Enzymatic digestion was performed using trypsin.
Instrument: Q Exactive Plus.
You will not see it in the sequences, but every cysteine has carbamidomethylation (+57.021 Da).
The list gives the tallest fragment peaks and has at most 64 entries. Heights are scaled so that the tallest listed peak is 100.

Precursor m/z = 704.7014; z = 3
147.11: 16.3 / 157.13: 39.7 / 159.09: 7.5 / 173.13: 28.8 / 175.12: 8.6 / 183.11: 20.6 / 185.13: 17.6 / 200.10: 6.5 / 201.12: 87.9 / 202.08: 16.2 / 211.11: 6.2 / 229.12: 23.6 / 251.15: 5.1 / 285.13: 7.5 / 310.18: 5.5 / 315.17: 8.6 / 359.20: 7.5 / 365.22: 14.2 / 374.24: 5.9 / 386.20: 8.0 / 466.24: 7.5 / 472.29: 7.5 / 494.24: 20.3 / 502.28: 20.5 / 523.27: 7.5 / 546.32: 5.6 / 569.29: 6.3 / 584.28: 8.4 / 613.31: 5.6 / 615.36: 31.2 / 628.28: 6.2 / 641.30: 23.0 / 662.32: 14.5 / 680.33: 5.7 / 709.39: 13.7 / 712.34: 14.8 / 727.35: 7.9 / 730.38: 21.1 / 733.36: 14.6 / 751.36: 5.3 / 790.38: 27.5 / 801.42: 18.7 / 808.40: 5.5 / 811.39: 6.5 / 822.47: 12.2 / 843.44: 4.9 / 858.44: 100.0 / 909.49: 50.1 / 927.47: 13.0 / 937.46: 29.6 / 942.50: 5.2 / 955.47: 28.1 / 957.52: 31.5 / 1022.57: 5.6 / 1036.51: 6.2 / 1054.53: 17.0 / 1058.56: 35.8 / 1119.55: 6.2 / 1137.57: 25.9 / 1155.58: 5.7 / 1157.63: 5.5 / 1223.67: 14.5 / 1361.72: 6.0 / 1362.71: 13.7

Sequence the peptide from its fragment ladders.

The precursor m/z of 704.7014 at charge 3+ translates to a neutral mass of 2111.082 Da.

The y ions, taken from the C-terminus, build up from water plus a proton (19.018):
y1 147.11: +128.09 = K
y3 365.22: +218.11 = a mass that would fit A + F
y4 502.28: +137.06 = H
y5 615.36: +113.08 = L/I
y6 730.38: +115.02 = D
y7 801.42: +71.04 = A
y8 858.44: +57.02 = G
y9 957.52: +99.08 = V
y10 1058.56: +101.04 = T
y11 1157.63: +99.07 = V
y13 1361.72: +204.09 = a mass that would fit F + G
The gap from the last y ion to the whole peptide (MH+) is 750.37, which corresponds to residues left unassigned

The b ladder begins at 1.007 (a proton) and is read from the N-terminus:
b2 229.12: +228.11 = a mass that would fit D + L/I, or E + V, or M + P
b? 680.33: +451.21 = residues left unassigned
b? 751.36: +71.03 = A
b? 808.40: +57.04 = G
b? 955.47: +147.07 = F
b? 1054.53: +99.06 = V
b? 1155.58: +101.05 = T

From these steps alone: [228.11 Da][451.21 Da]AGFVTVGADLH[218.11 Da]K. L stands for leucine or isoleucine, which have the same mass.

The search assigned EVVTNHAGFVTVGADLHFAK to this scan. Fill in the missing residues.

EV accounts for the 228.11 gap (calc. 228.111).
VTNH accounts for the 451.21 gap (calc. 451.218).
FA accounts for the 218.11 gap (calc. 218.106).
Peptide mass: 2111.080 Da (calculated).

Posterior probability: 99%
Assignments: 147.11 [y1]; 183.11 [y3^2]; 201.12 [a2]; 211.11 [b2-H2O]; 229.12 [b2]; 251.15 [LH internal]; 285.13 [HF internal]; 310.18 [b3-H2O]; 315.17 [VTN internal]; 365.22 [y3]; 502.28 [y4]; 569.29 [b11-H2O^2]; 615.36 [y5]; 662.32 [b6-H2O]; 680.33 [b6]; 730.38 [y6]; 733.36 [b7-H2O]; 751.36 [b7]; 790.38 [b8-H2O]; 801.42 [y7]; 808.40 [b8]; 858.44 [y8]; 937.46 [b9-H2O]; 942.50 [y18^2]; 955.47 [b9]; 957.52 [y9]; 1036.51 [b10-H2O]; 1054.53 [b10]; 1058.56 [y10]; 1137.57 [b11-H2O]; 1155.58 [b11]; 1157.63 [y11]; 1361.72 [y13]